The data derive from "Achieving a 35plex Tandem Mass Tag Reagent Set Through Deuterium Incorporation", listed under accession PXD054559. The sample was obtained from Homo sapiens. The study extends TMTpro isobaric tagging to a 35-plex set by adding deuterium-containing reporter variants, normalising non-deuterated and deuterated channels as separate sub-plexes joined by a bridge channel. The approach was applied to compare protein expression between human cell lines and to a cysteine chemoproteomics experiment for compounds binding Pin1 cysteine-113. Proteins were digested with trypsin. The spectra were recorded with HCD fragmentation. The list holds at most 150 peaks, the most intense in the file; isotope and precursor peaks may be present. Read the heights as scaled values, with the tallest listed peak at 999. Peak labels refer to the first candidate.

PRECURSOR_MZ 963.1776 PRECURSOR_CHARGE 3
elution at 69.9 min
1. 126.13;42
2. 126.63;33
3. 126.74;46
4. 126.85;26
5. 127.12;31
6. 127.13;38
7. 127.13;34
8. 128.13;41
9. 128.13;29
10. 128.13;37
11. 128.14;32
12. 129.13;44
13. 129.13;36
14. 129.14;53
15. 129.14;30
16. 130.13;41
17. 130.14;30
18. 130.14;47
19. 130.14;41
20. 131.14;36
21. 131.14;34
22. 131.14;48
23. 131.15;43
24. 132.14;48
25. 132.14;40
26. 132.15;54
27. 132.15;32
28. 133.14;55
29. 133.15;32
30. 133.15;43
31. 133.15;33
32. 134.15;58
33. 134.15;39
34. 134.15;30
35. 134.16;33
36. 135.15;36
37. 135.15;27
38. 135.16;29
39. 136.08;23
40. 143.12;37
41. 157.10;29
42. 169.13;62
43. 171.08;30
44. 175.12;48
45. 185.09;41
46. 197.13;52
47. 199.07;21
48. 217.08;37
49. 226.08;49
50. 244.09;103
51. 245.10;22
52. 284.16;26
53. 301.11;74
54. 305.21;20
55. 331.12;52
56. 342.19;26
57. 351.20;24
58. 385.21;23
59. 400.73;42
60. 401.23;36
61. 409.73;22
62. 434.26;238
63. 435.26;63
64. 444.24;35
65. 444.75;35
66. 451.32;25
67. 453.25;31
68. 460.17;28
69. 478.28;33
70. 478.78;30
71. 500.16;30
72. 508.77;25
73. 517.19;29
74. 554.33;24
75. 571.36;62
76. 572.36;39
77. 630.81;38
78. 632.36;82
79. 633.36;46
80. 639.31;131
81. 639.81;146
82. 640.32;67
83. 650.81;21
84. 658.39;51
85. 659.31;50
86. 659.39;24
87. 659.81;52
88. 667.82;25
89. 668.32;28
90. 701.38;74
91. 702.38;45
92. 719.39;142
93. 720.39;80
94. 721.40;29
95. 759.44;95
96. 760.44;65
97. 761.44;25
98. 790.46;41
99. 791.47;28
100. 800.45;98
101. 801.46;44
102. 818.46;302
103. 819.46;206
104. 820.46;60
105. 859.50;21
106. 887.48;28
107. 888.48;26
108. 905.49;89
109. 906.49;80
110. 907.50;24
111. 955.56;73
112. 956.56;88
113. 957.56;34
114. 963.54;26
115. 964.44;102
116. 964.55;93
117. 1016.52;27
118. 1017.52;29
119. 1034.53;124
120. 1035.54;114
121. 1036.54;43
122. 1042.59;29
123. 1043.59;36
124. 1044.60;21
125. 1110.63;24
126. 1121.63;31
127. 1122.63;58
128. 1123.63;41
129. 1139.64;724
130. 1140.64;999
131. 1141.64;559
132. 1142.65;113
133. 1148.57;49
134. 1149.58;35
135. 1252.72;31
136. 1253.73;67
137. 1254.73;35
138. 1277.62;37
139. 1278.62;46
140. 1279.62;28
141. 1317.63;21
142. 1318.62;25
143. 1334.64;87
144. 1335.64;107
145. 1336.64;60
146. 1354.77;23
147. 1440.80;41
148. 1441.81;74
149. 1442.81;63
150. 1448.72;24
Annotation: [(126.13, "reporter"), (127.12, "reporter"), (127.13, "reporter"), (127.13, "reporter"), (128.13, "reporter"), (128.13, "reporter"), (128.13, "reporter"), (128.14, "reporter"), (129.13, "reporter"), (129.13, "reporter"), (129.14, "reporter"), (129.14, "reporter"), (130.13, "reporter"), (130.14, "reporter"), (130.14, "reporter"), (130.14, "reporter"), (131.14, "reporter"), (131.14, "reporter"), (131.14, "reporter"), (131.15, "reporter"), (132.14, "reporter"), (132.14, "reporter"), (132.15, "reporter"), (132.15, "reporter"), (133.14, "reporter"), (133.15, "reporter"), (133.15, "reporter"), (133.15, "reporter"), (134.15, "reporter"), (134.15, "reporter"), (134.15, "reporter"), (134.16, "reporter"), (135.15, "reporter"), (135.15, "reporter"), (135.16, "reporter"), (157.10, "int. PS-CO"), (169.13, "int. PV-CO"), (175.12, "y1"), (185.09, "int. PS"), (197.13, "int. PV"), (199.07, "int. SE-H2O"), (217.08, "int. SE"), (226.08, "int. EN-H2O"), (244.09, "int. EN"), (245.10, "int. EN 13C"), (284.16, "int. SPV"), (301.11, "int. NEG"), (305.21, "whole tag"), (331.12, "int. SEN"), (385.21, "int. PTSV"), (434.26, "b1"), (435.26, "b1 13C"), (460.17, "int. SENE"), (478.28, "y9++"), (478.78, "y9++ 13C"), (554.33, "y5-NH3"), (571.36, "y5"), (572.36, "y5 13C"), (632.36, "b3"), (633.36, "b3 13C"), (658.39, "y6"), (659.39, "y6 13C"), (701.38, "b4-H2O"), (702.38, "b4-H2O 13C"), (719.39, "b4"), (720.39, "b4 13C"), (721.40, "b4 13C2"), (759.44, "y7"), (760.44, "y7 13C"), (761.44, "y7 13C2"), (790.46, "a5"), (791.47, "a5 13C"), (800.45, "b5-H2O"), (801.46, "b5-H2O 13C"), (818.46, "b5"), (819.46, "b5 13C"), (820.46, "b5 13C2"), (887.48, "b6-H2O"), (888.48, "b6-H2O 13C"), (905.49, "b6"), (906.49, "b6 13C"), (907.50, "b6 13C2"), (955.56, "y9"), (956.56, "y9 13C"), (957.56, "y9 13C2"), (1016.52, "b7-H2O"), (1017.52, "b7-H2O 13C"), (1034.53, "b7"), (1035.54, "b7 13C"), (1036.54, "b7 13C2"), (1042.59, "y10"), (1043.59, "y10 13C"), (1044.60, "y10 13C2"), (1121.63, "y11-H2O"), (1139.64, "y11"), (1140.64, "y11 13C"), (1141.64, "y11 13C2"), (1142.65, "y11 13C3"), (1148.57, "b8"), (1149.58, "b8 13C"), (1252.72, "y12"), (1277.62, "b9"), (1278.62, "b9 13C"), (1279.62, "b9 13C2"), (1334.64, "b10"), (1335.64, "b10 13C"), (1336.64, "b10 13C2"), (1440.80, "y14")]
Sequence: (tmtpro)-EPTSVSENEGISTIPSPVTSPVLSR
Estimated confidence: firm
Mods: a TMTpro tag on the N-terminus | Elemental formula: C118[13C]7H208N30[15N]2O45 | Theoretical neutral mass: 2886.5147 Da | Mass error: -1.3 ppm | Cleavages seen: 18 of 24 | Protein match: Phospholipase DDHD1 (DDHD1, Q8NEL9) | Protein positions: 708-732 | Organism: Homo sapiens | Measured neutral mass: 2886.511 Da | Order taken from the database: P2-T3, S12-T13, P17-V18, P21-S24